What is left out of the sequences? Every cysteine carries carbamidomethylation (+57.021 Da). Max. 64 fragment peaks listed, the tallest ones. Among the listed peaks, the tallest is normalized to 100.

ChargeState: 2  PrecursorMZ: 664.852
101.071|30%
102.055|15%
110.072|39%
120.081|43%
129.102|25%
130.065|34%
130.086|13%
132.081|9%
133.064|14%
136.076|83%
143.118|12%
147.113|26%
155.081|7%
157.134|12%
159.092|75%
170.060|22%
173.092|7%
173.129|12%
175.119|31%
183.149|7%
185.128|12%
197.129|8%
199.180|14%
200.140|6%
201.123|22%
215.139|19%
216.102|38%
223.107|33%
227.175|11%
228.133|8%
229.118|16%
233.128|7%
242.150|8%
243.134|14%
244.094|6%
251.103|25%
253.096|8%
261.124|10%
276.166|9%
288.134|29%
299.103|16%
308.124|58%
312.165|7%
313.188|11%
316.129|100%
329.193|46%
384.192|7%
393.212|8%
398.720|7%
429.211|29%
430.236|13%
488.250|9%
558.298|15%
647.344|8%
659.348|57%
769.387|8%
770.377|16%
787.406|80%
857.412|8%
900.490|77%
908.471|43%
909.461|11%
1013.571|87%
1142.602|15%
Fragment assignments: 175.12 (y1), 329.19 (y3), 430.24 (y4), 558.30 (y5), 659.35 (y6), 787.41 (y7), 900.49 (y8), 1013.57 (y9), 1142.60 (y10), 316.13 (b2), 429.21 (b3), 312.17 (y3-17), 769.39 (y7-18), 770.38 (y7-17), 288.13 (a2), 155.08 (PG internal), 199.18 (LL-28 internal), 215.14 (EL-28 internal), 227.18 (LL internal), 242.15 (LQ internal), 243.13 (EL internal), 101.07 (imm Q), 102.06 (imm E), 159.09 (imm W)
Sequences that fit: {"WELLQTQTPGR": 0.99}
Modifications: none; Elemental formula: C59H93N17O18; Bonds covered: 9 of 10; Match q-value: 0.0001; From protein: Keratin, type II cytoskeletal 8 isoform X1 (si:dkey-222f2.1, F1RDG4); Position in protein: 111-121; Taxon: Danio rerio; Measured neutral mass: 1327.689 Da

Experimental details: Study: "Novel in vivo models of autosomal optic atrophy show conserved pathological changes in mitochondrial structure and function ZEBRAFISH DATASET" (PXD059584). Taxonomy: Danio rerio. Recorded for this sample: material: larval heads. The protease here was trypsin. Mass spectrometer used: Q Exactive. These are deconvoluted peaks, so an ion of higher charge, the precursor included, can appear at its 1+ m/z.